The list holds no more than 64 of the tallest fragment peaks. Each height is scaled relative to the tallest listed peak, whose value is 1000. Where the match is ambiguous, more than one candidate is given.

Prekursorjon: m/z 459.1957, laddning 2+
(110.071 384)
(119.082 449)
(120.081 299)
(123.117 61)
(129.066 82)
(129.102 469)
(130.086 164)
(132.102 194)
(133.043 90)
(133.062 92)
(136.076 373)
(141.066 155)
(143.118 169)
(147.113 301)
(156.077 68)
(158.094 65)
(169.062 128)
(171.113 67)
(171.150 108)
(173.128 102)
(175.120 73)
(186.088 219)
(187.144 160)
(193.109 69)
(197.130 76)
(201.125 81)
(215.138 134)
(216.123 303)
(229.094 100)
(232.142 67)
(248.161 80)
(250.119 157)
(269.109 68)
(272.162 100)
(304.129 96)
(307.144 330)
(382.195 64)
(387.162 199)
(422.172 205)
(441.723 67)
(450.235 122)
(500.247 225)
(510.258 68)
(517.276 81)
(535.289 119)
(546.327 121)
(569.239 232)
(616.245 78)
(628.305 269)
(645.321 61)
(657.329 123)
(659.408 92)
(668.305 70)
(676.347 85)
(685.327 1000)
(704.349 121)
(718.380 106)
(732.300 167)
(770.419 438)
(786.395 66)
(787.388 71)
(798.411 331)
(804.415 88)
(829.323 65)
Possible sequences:
1. ANYFDC[Carbamidomethyl]K [high]
Chemical formula: C40H56N10O13S | Mass error: +2.1 ppm | Cleavages seen: 5 of 6 | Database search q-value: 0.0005 | Protein match: Proteasome subunit alpha type (psma1, Q6DGX8) | Protein positions: 151-157 | Precursor neutral mass: 916.377 Da | Stretches of unproven order: A1-N2
Peak labels:
y1: 147.11
y2: 307.14
y3: 422.17
y4: 569.24
y5: 732.30
b2: 186.09
y1-H2O: 129.10
y1-NH3: 130.09
y6-NH3: 829.32
b2-NH3: 169.06
a2: 158.09
immonium F: 120.08
immonium C(cam): 133.04
immonium Y: 136.08

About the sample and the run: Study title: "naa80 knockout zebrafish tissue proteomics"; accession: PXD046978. The sample comes from Danio rerio. Peptides were generated by digestion with trypsin. Fragmentation: HCD; instrument: Orbitrap Exploris 480.